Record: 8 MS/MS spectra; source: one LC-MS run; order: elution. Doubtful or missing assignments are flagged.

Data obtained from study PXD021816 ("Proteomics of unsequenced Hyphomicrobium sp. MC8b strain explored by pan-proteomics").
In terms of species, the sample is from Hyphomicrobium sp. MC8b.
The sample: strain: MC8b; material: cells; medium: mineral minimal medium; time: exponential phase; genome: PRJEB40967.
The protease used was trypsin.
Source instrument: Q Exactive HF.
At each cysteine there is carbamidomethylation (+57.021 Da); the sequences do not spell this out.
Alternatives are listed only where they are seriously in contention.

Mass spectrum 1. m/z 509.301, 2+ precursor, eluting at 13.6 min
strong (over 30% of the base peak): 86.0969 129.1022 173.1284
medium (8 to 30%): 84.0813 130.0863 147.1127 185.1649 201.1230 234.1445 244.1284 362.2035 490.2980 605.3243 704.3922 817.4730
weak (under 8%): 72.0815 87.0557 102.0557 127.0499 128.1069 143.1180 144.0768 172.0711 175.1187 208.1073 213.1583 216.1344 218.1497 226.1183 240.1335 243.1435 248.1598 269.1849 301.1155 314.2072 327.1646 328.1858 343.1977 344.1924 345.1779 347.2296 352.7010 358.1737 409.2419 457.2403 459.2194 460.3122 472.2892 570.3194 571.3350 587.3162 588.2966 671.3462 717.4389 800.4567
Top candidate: TVLVIETSR
Chance of being right: 40%
Neutral mass: 1016.587 Da
Peak labels: 72.0815 [immonium V]; 86.0969 [immonium L/I]; 102.0557 [immonium E]; 173.1284 [a2]; 175.1187 [y1]; 185.1649 [int(VL-CO)]; 201.1230 [b2]; 213.1583 [int(VL)]; 314.2072 [b3]; 352.7010 [y6 2+]; 409.2419 [y7 2+]; 587.3162 [y5-H2O]; 588.2966 [y5-NH3]; 605.3243 [y5]; 704.3922 [y6]; 800.4567 [y7-NH3]; 817.4730 [y7]

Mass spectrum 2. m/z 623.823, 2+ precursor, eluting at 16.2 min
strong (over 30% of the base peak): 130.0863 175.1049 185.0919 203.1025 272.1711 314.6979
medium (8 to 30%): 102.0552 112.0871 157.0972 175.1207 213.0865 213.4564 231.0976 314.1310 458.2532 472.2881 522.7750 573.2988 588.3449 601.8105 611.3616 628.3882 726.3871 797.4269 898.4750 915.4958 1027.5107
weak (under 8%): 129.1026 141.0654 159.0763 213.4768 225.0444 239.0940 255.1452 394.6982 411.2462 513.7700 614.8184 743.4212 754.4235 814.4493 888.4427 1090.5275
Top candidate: not identified
Neutral mass: 1245.631 Da

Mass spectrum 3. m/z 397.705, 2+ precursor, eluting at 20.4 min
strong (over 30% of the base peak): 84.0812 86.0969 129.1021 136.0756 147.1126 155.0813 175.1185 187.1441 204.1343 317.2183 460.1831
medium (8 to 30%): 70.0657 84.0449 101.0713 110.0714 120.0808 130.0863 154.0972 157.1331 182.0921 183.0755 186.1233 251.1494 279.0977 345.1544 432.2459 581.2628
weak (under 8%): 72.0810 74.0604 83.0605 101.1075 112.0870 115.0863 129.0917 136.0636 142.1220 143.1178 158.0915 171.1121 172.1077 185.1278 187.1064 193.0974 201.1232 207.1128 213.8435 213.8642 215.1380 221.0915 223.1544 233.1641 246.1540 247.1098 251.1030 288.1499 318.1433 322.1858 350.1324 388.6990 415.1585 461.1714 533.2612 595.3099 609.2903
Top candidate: QAYDLGK
Chance of being right: 95%
Intensity explained: 66%
Bonds covered: 5 of 6
Neutral mass: 793.395 Da
Peak labels: 84.0449 [immonium Q-NH3]; 84.0812 [immonium K-NH3]; 86.0969 [immonium L/I]; 101.0713 [a1]; 101.1075 [immonium K]; 129.1021 [y1-H2O]; 130.0863 [y1-NH3]; 136.0756 [immonium Y]; 143.1178 [int(LG-CO)]; 147.1126 [y1]; 171.1121 [int(LG)]; 172.1077 [a2]; 182.0921 [b2-H2O]; 183.0755 [b2-NH3]; 186.1233 [y2-H2O]; 187.1064 [y2-NH3]; 204.1343 [y2]; 251.1030 [int(YD-CO)]; 279.0977 [int(YD)]; 317.2183 [y3]; 345.1544 [b3-H2O]; 350.1324 [int(AYD)]; 388.6990 [precursor-H2O 2+]; 432.2459 [y4]; 460.1831 [b4-H2O]; 461.1714 [b4-NH3]; 595.3099 [y5]

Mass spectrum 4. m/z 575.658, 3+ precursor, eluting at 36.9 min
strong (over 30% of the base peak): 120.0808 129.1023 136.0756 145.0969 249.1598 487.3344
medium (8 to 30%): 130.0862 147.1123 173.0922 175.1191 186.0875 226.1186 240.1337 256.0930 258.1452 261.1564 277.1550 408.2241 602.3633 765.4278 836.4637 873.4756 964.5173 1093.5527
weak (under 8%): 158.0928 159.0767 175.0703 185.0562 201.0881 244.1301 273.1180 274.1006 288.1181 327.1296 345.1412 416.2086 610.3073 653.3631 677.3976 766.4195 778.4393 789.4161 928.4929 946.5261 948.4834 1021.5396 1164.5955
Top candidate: LYEKGEKVTGVIFNK
Chance of being right: 90%
Intensity explained: 52%
Bonds covered: 6 of 14
Neutral mass: 1723.952 Da
Peak labels: 120.0808 [immonium F]; 129.1023 [y1-H2O]; 130.0862 [y1-NH3]; 136.0756 [immonium Y]; 147.1123 [y1]; 240.1337 [int(VTG-H2O)]; 244.1301 [y2-NH3]; 249.1598 [a2]; 258.1452 [int(VTG)]; 261.1564 [y2]; 277.1550 [b2]; 408.2241 [y3]; 416.2086 [b7-NH3 2+]; 677.3976 [y6]; 778.4393 [y7]
Likely interfering peptide: TADSANAEQAYDALKR (3+, m/z 575.28): 173.0922 [b2]; 175.1191 [y1]; 288.1181 [b3]; 487.3344 [y4]; 602.3633 [y5]; 765.4278 [y6]; 836.4637 [y7]; 964.5173 [y8]; 1164.5955 [y10]

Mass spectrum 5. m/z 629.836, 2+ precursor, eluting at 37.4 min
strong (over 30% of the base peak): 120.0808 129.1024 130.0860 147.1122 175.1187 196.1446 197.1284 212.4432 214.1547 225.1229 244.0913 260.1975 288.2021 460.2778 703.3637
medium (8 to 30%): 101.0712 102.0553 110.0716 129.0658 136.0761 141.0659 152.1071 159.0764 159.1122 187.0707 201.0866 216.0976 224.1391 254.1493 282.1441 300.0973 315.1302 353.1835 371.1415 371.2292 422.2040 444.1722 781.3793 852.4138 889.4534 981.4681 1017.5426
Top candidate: not identified
Neutral mass: 1257.657 Da

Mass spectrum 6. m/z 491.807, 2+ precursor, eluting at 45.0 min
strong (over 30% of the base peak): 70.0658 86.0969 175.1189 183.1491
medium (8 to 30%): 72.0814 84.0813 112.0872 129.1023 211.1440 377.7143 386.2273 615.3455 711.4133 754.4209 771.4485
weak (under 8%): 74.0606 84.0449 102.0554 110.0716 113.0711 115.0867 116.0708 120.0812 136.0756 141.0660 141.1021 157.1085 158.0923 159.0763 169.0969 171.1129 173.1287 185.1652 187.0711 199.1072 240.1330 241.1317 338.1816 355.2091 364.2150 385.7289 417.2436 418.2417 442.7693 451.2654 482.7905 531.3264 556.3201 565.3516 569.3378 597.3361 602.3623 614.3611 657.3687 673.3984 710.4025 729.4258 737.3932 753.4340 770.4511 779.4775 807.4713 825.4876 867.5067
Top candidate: VIPAALSGVR
Chance of being right: 90%
Intensity explained: 60%
Bonds covered: 6 of 9
Neutral mass: 981.599 Da
Peak labels: 70.0658 [immonium P]; 72.0814 [immonium V]; 86.0969 [immonium L/I]; 112.0872 [immonium R-NH3]; 141.1021 [int(PA-CO)]; 157.1085 [y1-H2O]; 158.0923 [y1-NH3]; 169.0969 [int(PA)]; 175.1189 [y1]; 183.1491 [int(IP-CO)]; 185.1652 [a2]; 211.1440 [int(IP)]; 240.1330 [int(PAA)]; 385.7289 [y8 2+]; 418.2417 [y4]; 531.3264 [y5]; 602.3623 [y6]; 673.3984 [y7]; 770.4511 [y8]

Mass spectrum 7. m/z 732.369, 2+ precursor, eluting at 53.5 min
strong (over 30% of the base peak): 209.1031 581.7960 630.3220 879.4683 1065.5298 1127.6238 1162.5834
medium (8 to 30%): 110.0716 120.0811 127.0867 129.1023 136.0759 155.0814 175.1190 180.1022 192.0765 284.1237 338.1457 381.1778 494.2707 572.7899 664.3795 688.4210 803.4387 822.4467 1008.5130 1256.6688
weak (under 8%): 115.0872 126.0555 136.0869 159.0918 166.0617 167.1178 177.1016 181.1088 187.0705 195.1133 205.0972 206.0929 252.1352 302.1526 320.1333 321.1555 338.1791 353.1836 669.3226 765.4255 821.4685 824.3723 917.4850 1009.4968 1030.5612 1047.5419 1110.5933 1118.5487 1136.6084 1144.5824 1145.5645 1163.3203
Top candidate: not identified
Neutral mass: 1462.723 Da

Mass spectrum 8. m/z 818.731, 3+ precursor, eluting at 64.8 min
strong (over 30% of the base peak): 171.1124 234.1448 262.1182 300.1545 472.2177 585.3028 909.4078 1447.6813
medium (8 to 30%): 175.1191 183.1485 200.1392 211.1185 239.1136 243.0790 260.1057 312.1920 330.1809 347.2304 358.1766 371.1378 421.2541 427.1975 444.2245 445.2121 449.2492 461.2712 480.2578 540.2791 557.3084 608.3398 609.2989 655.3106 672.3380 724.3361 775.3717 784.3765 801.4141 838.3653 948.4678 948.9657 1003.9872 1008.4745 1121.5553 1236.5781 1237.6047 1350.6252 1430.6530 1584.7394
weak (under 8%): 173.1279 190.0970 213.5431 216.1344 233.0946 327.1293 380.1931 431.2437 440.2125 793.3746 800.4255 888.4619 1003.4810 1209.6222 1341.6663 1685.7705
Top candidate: no reliable match
Neutral mass: 2453.171 Da